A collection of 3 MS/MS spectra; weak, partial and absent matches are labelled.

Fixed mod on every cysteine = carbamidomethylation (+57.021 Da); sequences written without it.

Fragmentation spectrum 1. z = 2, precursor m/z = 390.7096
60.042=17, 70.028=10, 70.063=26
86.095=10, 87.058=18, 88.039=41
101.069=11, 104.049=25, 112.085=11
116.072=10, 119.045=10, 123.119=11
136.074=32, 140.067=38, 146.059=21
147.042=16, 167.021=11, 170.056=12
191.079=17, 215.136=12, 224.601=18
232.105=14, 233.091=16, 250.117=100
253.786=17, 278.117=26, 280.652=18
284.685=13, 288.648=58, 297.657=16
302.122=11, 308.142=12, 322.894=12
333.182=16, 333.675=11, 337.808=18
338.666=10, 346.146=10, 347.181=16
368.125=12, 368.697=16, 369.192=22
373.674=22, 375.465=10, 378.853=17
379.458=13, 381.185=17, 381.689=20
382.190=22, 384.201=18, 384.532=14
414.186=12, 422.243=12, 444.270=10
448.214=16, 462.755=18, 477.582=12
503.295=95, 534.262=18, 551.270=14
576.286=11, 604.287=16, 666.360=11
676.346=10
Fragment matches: [(333.182, "y3 +GTR"), (503.295, "y5 +GL"), (666.360, "y6 +Y"), (278.117, "b2 +NY"), (448.214, "b4 +GL"), (250.117, "a2"), (382.190, "prec-17^2+"), (86.095, "Imm-L/I"), (136.074, "Imm-Y")]
Peptide: NYGLGTR [0.65]
Neutral mass: 779.405 Da

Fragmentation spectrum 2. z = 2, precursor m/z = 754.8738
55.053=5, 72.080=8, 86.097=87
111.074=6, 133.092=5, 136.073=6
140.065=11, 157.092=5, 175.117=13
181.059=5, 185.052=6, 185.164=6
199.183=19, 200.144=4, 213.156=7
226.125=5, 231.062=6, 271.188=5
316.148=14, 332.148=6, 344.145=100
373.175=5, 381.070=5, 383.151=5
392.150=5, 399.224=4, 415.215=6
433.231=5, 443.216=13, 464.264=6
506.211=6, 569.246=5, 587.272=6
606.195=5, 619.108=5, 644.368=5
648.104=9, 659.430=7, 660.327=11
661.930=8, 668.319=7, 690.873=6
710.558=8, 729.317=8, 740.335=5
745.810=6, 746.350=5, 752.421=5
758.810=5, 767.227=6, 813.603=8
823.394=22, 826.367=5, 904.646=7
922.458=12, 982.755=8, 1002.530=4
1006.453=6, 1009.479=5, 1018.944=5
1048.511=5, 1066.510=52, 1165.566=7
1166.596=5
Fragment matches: [(175.117, "y1 +R"), (660.327, "y5"), (823.394, "y6 +Y"), (922.458, "y7 +V"), (1009.479, "y8 +S"), (1066.510, "y9 +G"), (1165.566, "y10 +V"), (231.062, "b2 +DD"), (344.145, "b3 +L"), (443.216, "b4 +V"), (587.272, "b6 +GS"), (1048.511, "y9-18"), (569.246, "b6-18"), (668.319, "b7-18"), (316.148, "a3"), (415.215, "a4"), (746.350, "prec-17^2+"), (72.080, "Imm-V"), (86.097, "Imm-L/I"), (136.073, "Imm-Y")]
Peptide: DDLVGSVYDQLER [0.90]
Modified residues: none
Elemental formula: C64H101N17O25
Neutral mass: 1507.733 Da

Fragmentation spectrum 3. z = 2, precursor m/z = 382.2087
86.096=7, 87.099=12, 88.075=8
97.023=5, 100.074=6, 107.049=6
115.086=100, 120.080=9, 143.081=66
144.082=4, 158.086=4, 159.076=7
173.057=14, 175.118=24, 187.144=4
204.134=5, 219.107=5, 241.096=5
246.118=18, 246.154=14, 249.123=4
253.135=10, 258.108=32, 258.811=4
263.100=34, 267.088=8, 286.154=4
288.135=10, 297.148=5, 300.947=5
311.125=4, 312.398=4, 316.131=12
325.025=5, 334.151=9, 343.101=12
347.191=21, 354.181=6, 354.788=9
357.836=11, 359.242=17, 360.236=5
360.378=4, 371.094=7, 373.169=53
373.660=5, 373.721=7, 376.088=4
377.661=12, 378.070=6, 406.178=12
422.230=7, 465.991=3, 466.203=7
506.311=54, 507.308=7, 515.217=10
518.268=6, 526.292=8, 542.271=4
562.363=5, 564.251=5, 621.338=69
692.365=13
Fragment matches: [(175.118, "y1 +R"), (246.154, "y2 +A"), (359.242, "y3 +L"), (506.311, "y4 +F"), (621.338, "y5 +D"), (692.365, "y6 +A"), (143.081, "b2 +AA"), (258.108, "b3 +D"), (518.268, "b5 +FL"), (115.086, "a2"), (263.100, "DF internal"), (86.096, "Imm-L/I"), (120.080, "Imm-F")]
Peptide: AADFLAR [0.99]
Modified residues: none
Elemental formula: C34H54N10O10
Neutral mass: 762.403 Da

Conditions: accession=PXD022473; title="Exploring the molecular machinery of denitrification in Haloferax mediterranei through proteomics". Sample organism: Haloferax mediterranei ATCC 33500. Sample conditions: strain: R-4 (ATCC 33500); material: membrane fraction (detergent micelles); genotype: wild type; treatment: anaerobic with 50 mM nitrate (denitrifying); time: 6 days anaerobic incubation; medium: 20% salt water with 0.5% yeast extract; extract: Triton X-100 solubilised membrane proteins; method: reversed-phase peptide LC, positive ESI QTOF, Auto MS/MS. Cleavage enzyme: trypsin. Fragmentation type: CID.